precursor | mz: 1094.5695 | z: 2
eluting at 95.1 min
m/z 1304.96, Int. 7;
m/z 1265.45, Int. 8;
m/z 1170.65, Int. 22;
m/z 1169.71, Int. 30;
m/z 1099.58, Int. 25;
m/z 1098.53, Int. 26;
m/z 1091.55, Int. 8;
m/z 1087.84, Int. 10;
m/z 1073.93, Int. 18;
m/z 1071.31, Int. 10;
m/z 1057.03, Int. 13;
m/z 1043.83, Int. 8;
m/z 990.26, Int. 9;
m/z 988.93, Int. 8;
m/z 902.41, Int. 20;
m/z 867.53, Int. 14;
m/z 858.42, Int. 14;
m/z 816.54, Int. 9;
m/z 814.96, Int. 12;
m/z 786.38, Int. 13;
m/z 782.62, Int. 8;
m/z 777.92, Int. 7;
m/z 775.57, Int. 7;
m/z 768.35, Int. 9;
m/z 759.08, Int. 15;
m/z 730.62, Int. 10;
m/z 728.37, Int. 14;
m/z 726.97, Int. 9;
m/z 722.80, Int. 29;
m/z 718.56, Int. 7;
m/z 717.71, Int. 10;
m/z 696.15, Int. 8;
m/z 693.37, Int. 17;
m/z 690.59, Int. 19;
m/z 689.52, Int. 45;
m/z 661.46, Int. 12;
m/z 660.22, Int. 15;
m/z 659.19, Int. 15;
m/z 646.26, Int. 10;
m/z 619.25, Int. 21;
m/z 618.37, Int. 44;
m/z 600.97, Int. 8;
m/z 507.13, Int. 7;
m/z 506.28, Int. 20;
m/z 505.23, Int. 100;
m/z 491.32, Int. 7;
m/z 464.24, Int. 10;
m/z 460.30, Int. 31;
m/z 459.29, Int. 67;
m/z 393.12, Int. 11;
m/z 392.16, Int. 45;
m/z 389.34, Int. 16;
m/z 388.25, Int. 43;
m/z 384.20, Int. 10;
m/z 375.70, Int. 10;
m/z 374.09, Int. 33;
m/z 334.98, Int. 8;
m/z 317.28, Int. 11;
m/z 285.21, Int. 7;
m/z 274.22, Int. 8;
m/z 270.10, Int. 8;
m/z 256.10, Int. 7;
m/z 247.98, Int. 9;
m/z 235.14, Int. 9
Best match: [Carbamyl]-GFSGLIASGSVAPGDAVTVAPSGK
Confidence in the match: 0.40
Measured neutral mass: 2187.124 Da
Peak annotations: 388.25 = y(4) | 459.29 = y(5) +A | 1098.53 = y(12) | 392.16 = b(4) | 505.23 = b(5) +L | 618.37 = b(6) +I | 689.52 = b(7) +A | 274.22 = y(3)-NH3 | 374.09 = b(4)-H2O | 902.41 = b(10)-H2O | 1169.71 = y(13) or b(13)-H2O | 393.12 = b(4) isotope | 506.28 = b(5) isotope | 619.25 = b(6) isotope | 690.59 = b(7) isotope

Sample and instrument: Sample origin: Methylorubrum extorquens PA1. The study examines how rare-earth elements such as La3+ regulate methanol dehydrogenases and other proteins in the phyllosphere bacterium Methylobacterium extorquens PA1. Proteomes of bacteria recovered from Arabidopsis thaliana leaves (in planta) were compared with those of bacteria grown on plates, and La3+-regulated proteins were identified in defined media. The sample: strain: PA1; material: bacterial cells. Proteolytic enzyme: trypsin. Fragmentation: HCD; instrument: Orbitrap Fusion. Fragments were measured at unit resolution, so match them within 0.5 m/z.